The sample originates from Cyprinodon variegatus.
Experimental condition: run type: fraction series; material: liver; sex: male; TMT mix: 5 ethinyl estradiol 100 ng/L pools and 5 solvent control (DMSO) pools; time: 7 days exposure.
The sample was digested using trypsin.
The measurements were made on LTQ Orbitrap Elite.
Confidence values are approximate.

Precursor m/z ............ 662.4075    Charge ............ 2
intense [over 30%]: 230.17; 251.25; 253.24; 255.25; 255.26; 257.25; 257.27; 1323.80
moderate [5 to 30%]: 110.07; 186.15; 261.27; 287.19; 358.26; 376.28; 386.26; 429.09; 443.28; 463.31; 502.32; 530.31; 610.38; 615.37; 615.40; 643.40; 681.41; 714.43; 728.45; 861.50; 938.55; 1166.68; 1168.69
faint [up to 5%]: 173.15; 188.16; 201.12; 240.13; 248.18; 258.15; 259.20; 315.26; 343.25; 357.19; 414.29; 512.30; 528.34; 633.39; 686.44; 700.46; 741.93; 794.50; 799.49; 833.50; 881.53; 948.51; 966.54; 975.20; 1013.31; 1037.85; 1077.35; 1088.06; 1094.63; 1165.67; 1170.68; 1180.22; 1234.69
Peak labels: [(376.28, "y1 +K[+229.1629]"), (463.31, "y2 +S"), (610.38, "y3 +F"), (681.41, "y4 +A"), (794.50, "y5 +L"), (881.53, "y6 +S"), (938.55, "y7 +G"), (287.19, "b1 +[+229.1629]-G"), (386.26, "b2 +V"), (443.28, "b3 +G"), (530.31, "b4 +S"), (643.40, "b5 +L"), (714.43, "b6 +A"), (861.50, "b7 +F"), (512.30, "b4-H2O"), (259.20, "a1"), (358.26, "a2"), (502.32, "a4"), (615.40, "a5"), (686.44, "a6"), (833.50, "a7"), (1323.80, "precursor"), (230.17, "cleaved tag")]
Call: [+229.1629]-GVGSLAFSK[+229.1629] (high)
Elemental formula: C55[13C]8H104N12[15N]2O16
Error: +3.1 ppm
Share of listed intensity explained: 34%
Neutral mass: 1322.800 Da